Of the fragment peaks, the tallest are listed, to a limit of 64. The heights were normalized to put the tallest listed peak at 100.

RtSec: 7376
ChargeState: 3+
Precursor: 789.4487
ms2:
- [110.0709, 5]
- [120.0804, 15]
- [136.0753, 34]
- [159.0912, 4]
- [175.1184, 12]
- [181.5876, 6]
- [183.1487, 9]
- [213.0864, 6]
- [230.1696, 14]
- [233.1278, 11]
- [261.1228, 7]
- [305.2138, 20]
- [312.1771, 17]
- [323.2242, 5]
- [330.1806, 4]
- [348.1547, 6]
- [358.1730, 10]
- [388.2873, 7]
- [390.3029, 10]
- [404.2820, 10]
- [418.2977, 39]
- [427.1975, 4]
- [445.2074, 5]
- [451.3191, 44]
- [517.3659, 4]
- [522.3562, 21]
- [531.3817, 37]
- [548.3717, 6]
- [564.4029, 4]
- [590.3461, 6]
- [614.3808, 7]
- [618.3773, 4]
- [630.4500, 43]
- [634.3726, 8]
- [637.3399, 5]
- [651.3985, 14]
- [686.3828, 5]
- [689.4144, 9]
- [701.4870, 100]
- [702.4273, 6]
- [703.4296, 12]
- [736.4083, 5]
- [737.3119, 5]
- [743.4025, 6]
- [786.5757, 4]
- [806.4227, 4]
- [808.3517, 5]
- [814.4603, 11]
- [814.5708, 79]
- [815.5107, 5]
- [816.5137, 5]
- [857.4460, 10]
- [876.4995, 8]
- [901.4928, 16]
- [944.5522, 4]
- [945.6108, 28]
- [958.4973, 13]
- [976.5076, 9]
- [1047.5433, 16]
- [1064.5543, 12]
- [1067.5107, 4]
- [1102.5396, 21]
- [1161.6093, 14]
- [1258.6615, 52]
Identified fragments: 136.08 -> imm Y | 233.13 -> internal YP-CO | 261.12 -> internal YP | 305.21 -> intact tag | 348.15 -> internal PYS | 358.17 -> internal YPP | 390.30 -> a1 | 418.30 -> b1 | 445.21 -> internal PPYS | 451.32 -> y1 | 522.36 -> y2 | 531.38 -> b2 | 630.45 -> b3 | 634.37 -> y3-NH3 | 651.40 -> y3 | 701.49 -> b4 | 737.31 -> internal PPYSYE | 786.58 -> a5 | 814.46 -> y4 | 814.57 -> b5 | 901.49 -> y5 | 945.61 -> b6 | 1064.55 -> y6 | 1161.61 -> y7 | 1258.66 -> y8
Leading candidate: [+304.2071]-LIVALMYPPYSYEAK[+304.2071]
Assignment confidence: 0.99
Mods: a TMTpro tag on the N-terminus and a TMTpro tag on K15 | Error: -0.4 ppm | Cleavages seen: 14 of 14 | From protein: Annexin A8 (Anxa8, O35640)

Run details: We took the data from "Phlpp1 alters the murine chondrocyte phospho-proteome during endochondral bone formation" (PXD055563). Sample: Mus musculus. Sample details: material: chondrocytes; extract: total protein (unenriched); fraction: 06. Peptides were produced with trypsin as the protease. MS instrument: Orbitrap Fusion Lumos.